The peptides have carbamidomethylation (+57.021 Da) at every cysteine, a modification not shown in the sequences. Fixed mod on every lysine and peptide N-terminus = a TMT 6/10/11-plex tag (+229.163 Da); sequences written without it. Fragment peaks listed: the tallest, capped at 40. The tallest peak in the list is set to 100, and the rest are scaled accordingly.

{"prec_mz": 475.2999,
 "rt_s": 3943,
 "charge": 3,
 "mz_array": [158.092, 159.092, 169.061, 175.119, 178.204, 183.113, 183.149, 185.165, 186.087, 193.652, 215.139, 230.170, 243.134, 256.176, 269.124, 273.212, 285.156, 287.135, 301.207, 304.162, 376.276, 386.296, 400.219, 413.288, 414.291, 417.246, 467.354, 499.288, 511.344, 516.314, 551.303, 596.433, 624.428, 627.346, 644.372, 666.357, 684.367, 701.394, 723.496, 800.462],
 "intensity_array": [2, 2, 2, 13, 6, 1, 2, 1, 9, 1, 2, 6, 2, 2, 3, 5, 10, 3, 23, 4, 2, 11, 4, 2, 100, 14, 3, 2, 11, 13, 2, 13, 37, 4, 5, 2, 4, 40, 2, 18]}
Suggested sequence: AIPIVGQVLER - 0.99
Mods: only the fixed ones
Intensity explained: 92%
Protein: Microsomal triglyceride transfer protein large subunit (Mttp, O08601)
Neutral mass: 1422.878 Da
Residues whose order the peaks leave open: none
Peak assignments:
158.09 → y1-NH3+
175.12 → y1+
186.09 → internal-GQ
215.14 → internal-LE-CO
230.17 → intact tag
243.13 → internal-LE
273.21 → a1+
285.16 → internal-VGQ
287.14 → y2-NH3+
301.21 → b1+
304.16 → y2+
386.30 → a2+
400.22 → y3-NH3+
414.29 → b2+
417.25 → y3+
499.29 → y4-NH3+
511.34 → b3+
516.31 → y4+
596.43 → a4+
624.43 → b4+
627.35 → y5-NH3+
644.37 → y5+
684.37 → y6-NH3+
701.39 → y6+
723.50 → b5+
800.46 → y7+

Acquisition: Sampled organism(s): Mus musculus. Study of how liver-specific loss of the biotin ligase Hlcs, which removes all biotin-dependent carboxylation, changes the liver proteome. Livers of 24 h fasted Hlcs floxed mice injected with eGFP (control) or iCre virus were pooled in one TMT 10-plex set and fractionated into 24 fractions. Recorded for this sample: run type: fraction series; material: liver; genotype: Hlcs floxed; time: 24 h fasted; tmt mix: eGFP-injected control and iCre-injected Hlcs liver knockout; fraction: 10. Protease: trypsin. Fragmentation: HCD; instrument: Orbitrap Fusion Lumos.